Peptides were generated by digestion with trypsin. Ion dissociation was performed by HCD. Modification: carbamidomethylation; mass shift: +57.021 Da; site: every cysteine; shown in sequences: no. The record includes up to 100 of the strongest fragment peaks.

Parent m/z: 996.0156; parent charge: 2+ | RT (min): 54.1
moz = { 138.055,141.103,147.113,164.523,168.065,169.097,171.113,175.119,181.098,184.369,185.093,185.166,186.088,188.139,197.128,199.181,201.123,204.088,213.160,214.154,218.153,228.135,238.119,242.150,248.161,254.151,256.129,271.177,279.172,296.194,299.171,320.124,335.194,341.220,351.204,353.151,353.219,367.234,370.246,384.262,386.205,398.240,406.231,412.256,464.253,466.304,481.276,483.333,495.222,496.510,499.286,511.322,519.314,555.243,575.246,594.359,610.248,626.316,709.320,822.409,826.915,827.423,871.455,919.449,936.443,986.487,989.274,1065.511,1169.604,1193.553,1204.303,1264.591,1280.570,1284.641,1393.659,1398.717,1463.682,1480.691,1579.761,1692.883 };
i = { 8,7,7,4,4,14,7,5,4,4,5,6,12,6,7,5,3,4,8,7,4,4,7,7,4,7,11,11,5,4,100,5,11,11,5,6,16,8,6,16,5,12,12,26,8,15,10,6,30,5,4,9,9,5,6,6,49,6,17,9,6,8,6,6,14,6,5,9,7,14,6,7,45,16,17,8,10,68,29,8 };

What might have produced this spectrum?
- LGQLVSLSEQNLVDCSTK: 0.99

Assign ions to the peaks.
299.17: b3
1480.69: y13
610.25: y5
1280.57: y11
495.22: y4
1579.76: y14
412.26: b4
1393.66: y12
709.32: y6
384.26: a4
936.44: y8
1193.55: y10
398.24: int GQLV
186.09: int GQ
271.18: a3
335.19: y3
341.22: int QLV
1463.68: y13-NH3
511.32: b5
822.41: y7
213.16: int LV
147.11: y1
242.15: int QL
214.15: int QL-CO
171.11: b2
1169.60: b11
185.17: int LV-CO
228.14: int NL
248.16: y2
201.12: int SL

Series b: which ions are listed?
b2, b3, b4, b5 and b11.